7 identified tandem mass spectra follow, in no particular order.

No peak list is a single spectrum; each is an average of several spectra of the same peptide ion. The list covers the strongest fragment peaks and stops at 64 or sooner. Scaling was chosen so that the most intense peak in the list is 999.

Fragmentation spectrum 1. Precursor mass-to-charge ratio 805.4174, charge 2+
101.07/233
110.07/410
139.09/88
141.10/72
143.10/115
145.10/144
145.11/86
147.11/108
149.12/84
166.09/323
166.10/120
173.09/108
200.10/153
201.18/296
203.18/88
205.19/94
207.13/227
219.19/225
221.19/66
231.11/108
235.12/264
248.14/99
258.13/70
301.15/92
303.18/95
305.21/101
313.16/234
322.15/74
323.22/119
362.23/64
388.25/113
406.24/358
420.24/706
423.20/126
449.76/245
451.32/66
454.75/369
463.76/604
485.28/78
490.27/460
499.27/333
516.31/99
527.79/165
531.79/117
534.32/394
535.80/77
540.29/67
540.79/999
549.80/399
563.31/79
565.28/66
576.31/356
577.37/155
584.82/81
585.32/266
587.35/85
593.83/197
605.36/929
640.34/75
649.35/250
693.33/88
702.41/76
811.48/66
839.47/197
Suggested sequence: (itraq8)-TQAPHSATAQFF, probability 99%
Matched peaks:
101.07	imm Q
110.07	imm H
145.10	internal-AT-CO
166.09	y1
173.09	internal-AT
200.10	internal-QA
207.13	internal-PH-CO
235.12	internal-PH
301.15	internal-TAQ
305.21	tag ion
313.16	y2
322.15	internal-PHS
423.20	y3-H2O
454.75	b6-H2O++
463.76	b6++
490.27	b7-H2O++
499.27	b7++
516.31	b2-H2O
534.32	b2
540.79	b8-H2O++
549.80	b8++
565.28	internal-PHSATA
576.31	b9-H2O++
577.37	a3
585.32	b9++
587.35	b3-H2O
605.36	b3
640.34	b10-H2O++
649.35	b10++
702.41	b4
811.48	a5
839.47	b5

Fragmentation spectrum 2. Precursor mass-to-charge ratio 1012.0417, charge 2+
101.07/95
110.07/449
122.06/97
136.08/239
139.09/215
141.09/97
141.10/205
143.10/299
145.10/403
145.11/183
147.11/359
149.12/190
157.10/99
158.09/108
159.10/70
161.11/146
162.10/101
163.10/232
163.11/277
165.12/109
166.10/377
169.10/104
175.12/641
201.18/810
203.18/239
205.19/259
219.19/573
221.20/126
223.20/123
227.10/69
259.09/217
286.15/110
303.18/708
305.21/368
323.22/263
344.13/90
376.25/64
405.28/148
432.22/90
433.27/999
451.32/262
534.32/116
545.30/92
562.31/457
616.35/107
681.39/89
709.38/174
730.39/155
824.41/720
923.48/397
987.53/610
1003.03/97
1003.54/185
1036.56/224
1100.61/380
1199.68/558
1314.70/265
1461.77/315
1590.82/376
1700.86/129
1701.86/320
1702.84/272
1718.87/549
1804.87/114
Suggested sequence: (itraq8)-QEFDVIGTVNALEQR, probability 99%
Matched peaks:
101.07	imm Q
158.09	y1-NH3
175.12	y1
286.15	y2-NH3
303.18	y2
305.21	tag ion
405.28	a1
432.22	y3
433.27	b1
534.32	a2
545.30	y4
562.31	b2
616.35	y5
681.39	a3
709.38	b3
730.39	y6
824.41	b4
923.48	b5
987.53	y9
1003.03	prec-H2O++
1003.54	prec-NH3++
1036.56	b6
1100.61	y10
1199.68	y11
1314.70	y12
1461.77	y13
1590.82	y14

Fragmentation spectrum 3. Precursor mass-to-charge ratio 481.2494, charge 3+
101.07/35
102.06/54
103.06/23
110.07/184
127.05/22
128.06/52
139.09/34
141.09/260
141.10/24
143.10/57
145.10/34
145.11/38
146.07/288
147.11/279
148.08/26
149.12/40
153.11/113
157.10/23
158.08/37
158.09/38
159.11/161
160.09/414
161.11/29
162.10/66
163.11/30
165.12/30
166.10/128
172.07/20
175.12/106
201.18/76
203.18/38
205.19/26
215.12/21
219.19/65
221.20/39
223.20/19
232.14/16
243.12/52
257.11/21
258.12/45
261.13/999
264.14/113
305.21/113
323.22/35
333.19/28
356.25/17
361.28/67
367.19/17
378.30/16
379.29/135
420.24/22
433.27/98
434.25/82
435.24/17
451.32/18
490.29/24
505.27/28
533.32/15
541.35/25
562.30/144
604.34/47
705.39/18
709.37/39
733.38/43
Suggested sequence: (itraq8)-QGNEFGATTGR, probability 90%
Matched peaks:
101.07	imm Q
102.06	imm E
158.09	y1-NH3
175.12	y1
215.12	y2-NH3
232.14	y2
305.21	tag ion
333.19	y3
433.27	b1
490.29	b2
505.27	y5
562.30	y6
604.34	b3
705.39	a4
709.37	y7
733.38	b4

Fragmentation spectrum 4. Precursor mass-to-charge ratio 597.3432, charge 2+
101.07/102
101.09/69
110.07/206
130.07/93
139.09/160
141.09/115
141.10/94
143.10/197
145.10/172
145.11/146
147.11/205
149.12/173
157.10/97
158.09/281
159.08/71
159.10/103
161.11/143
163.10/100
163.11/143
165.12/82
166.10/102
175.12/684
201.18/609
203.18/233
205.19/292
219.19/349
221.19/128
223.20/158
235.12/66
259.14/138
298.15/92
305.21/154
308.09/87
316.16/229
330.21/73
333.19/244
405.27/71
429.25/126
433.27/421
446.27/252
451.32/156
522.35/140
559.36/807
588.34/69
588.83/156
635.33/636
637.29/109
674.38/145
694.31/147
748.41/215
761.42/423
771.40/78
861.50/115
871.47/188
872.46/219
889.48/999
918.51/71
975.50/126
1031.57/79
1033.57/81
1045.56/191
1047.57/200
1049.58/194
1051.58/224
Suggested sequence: (itraq8)-QSDILGTR, probability 99%
Matched peaks:
101.07	imm Q
158.09	y1-NH3
175.12	y1
259.14	y2-NH3
305.21	tag ion
316.16	y3-NH3
333.19	y3
405.27	a1
429.25	y4-NH3
433.27	b1
446.27	y4
559.36	y5
588.34	prec-H2O++
588.83	prec-NH3++
635.33	b3
674.38	y6
748.41	b4
761.42	y7
861.50	b5

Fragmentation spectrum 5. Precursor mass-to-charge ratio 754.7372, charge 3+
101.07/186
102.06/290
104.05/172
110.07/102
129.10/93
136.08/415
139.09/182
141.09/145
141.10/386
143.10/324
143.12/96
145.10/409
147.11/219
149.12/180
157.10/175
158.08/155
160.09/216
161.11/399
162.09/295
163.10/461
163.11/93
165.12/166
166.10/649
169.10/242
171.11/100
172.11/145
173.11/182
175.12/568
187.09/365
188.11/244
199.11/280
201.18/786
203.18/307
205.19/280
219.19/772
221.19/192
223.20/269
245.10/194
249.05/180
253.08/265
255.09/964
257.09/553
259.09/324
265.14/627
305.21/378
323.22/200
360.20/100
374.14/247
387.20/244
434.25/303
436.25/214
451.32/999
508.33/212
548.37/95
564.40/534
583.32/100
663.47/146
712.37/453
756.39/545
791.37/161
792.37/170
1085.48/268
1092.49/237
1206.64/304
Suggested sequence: (itraq8)-MFEPM(ox)ELTNDAVIK(itraq8), probability 90%
Matched peaks:
102.06	imm E
104.05	imm M
305.21	tag ion
436.25	b1
451.32	y1
564.40	y2
583.32	b2
663.47	y3
712.37	b3
1085.48	b6

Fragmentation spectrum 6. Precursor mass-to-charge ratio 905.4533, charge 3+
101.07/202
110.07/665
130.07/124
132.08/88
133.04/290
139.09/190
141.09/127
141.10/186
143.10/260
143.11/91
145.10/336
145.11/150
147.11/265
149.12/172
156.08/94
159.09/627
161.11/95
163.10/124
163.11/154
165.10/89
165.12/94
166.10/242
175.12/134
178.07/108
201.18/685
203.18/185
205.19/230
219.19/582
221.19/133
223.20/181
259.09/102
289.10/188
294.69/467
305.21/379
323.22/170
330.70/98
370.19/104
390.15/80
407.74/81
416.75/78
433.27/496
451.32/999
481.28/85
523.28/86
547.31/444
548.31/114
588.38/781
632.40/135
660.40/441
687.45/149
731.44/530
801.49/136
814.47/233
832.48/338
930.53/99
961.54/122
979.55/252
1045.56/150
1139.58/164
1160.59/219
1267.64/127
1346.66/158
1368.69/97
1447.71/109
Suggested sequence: (itraq8)-QNLATFC(cam)QTWDDENVHK(itraq8), probability 99%
Matched peaks:
101.07	imm Q
110.07	imm H
133.04	imm C(cam)
159.09	imm W
289.10	internal-C(cam)Q
294.69	y2++
305.21	tag ion
390.15	internal-C(cam)QT
433.27	b1
451.32	y1
523.28	y6++
547.31	b2
548.31	b2 isotope
588.38	y2
632.40	a3
660.40	b3
687.45	y3
731.44	b4
801.49	y4
814.47	b5-H2O
832.48	b5
930.53	y5
961.54	b6-H2O
979.55	b6
1045.56	y6
1139.58	b7
1160.59	y7
1267.64	b8
1346.66	y8
1368.69	b9
1447.71	y9

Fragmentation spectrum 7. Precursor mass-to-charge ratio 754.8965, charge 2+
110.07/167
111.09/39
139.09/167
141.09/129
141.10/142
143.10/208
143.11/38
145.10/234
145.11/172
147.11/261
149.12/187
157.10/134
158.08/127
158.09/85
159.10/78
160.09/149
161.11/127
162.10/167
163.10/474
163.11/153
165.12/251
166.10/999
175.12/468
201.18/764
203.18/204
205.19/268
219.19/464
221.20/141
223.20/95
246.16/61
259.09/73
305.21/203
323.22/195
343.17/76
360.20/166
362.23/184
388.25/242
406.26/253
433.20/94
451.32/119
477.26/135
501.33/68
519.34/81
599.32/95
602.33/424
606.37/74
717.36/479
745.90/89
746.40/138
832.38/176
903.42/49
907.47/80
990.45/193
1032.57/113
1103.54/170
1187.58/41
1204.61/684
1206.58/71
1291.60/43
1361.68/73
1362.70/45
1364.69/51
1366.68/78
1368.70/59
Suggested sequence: (itraq8)-TISAN(deam)DLENAR, probability 99%
Matched peaks:
158.09	y1-NH3
175.12	y1
246.16	y2
305.21	tag ion
343.17	y3-NH3
360.20	y3
406.26	b1
501.33	b2-H2O
519.34	b2
602.33	y5
606.37	b3
717.36	y6
745.90	prec-H2O++
746.40	prec-H2O++ isotope
832.38	y7
903.42	y8
907.47	b6
990.45	y9
1103.54	y10

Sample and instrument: The sample derives from Escherichia coli. For these spectra the fragmentation method was HCD.